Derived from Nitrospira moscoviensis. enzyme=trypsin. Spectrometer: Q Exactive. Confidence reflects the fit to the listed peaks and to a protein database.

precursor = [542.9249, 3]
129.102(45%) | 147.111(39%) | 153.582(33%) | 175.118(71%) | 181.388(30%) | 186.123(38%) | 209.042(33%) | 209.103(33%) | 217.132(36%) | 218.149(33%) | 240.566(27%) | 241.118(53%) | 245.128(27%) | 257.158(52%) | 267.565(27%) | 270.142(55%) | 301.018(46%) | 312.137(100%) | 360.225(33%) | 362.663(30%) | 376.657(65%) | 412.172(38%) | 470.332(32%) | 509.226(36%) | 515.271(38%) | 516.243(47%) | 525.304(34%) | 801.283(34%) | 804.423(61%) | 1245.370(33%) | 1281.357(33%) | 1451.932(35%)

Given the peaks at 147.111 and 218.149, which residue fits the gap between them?
The distance between the peaks is 71.038, which fits the residue mass of alanine (A), 71.037.

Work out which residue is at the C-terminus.
Lysine, written K.

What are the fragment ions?
y1 +K (147.111); y2 +A (218.149); y4 +AA (360.225); y8 (804.423); b2 +HA (209.103); b4 +YH (509.226); b5^2 +N (312.137); b6^2 +E (376.657); b7^2 +A (412.172); y1-18 (129.102); int PFAEA (516.243)

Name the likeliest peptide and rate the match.
HAYHNEAPFAEAAAK, probability 99%